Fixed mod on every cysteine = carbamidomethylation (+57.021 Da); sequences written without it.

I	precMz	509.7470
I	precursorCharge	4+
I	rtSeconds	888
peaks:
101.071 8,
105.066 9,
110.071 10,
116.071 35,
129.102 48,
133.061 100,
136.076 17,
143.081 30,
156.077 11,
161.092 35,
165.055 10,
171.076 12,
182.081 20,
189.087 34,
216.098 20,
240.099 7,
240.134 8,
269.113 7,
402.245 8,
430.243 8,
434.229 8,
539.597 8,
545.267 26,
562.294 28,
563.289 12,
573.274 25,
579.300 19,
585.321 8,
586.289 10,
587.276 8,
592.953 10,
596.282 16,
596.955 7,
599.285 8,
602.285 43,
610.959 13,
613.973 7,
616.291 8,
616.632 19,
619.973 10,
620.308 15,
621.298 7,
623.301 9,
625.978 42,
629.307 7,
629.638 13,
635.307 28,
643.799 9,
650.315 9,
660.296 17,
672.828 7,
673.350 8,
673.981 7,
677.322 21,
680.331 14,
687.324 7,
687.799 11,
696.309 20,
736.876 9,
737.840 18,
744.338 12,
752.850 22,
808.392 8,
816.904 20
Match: STSQKISRPGDSDDSRSVN 0.99
Modified residues: none
Elemental formula: C79H134N28O35
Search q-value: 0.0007
Source protein: Heterogeneous nuclear ribonucleoprotein L (HNRNPL, P14866)
Protein positions: 174-192
Order not fixed by the main ion series: S3-Q4, S7-D11, S12-D13, S15-R16
What each peak is:
immonium Q: 101.071
y1: 133.061
a2: 161.092
b2-H2O: 171.076
b2: 189.087
int SQ: 216.098
int SRSV: 430.243
y5-NH3: 545.267
y5: 562.294
b16+++: 573.274
b11++: 579.300
b17+++: 602.285
y17+++: 616.632
b18+++: 635.307
y18+++: 650.315
y6-NH3: 660.296
y6: 677.322
b13++: 680.331
y13-NH3++: 687.799
y13++: 696.309
b14++: 737.840
y14-NH3++: 744.338
y14++: 752.850
y15-NH3++: 808.392
y15++: 816.904

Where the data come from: Sample from Homo sapiens. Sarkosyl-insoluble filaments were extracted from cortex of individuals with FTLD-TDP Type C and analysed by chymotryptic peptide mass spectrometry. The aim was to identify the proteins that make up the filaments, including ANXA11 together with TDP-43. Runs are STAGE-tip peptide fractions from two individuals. Sample details: material: prefrontal cortex, sarkosyl-insoluble filament extract; clinical group: FTLD-TDP type C; extract: sarkosyl-insoluble, chymotrypsin digest; fraction: 1. Digestion protease: chymotrypsin. Acquisition: HCD on Q Exactive Plus.